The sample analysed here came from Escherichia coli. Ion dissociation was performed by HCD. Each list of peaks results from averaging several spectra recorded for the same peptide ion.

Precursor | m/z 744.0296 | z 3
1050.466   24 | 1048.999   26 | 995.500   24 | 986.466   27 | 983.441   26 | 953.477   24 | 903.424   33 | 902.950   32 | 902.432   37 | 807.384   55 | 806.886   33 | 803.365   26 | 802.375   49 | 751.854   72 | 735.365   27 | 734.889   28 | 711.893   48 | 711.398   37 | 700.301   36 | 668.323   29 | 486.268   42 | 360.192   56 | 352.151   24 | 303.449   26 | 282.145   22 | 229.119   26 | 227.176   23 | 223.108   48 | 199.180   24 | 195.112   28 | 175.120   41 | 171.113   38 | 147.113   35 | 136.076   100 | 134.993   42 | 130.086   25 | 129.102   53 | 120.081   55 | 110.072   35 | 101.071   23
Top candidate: LDPTTVTPQQVFNAVC[+57.0215]HM[+15.9949]R
Assignment confidence: 0.90
Theoretical neutral mass: 2229.0671 Da
Matched intensity: 28%
Bonds covered: 7 of 18
Protein match: UDP-N-acetylenolpyruvoylglucosamine reductase (murB, P08373)
Residues whose order the peaks leave open: L1-D2, P3-T4, T5-V6, P8-Q9, Q10-V11, F12-M18
Peak labels:
101.071: imm Q
110.072: imm H
120.081: imm F
175.120: y1
229.119: b2
751.854: y12(2+)
802.375: y13(2+)
902.432: y15(2+)
953.477: b9
986.466: y8-CH4SO
1050.466: y8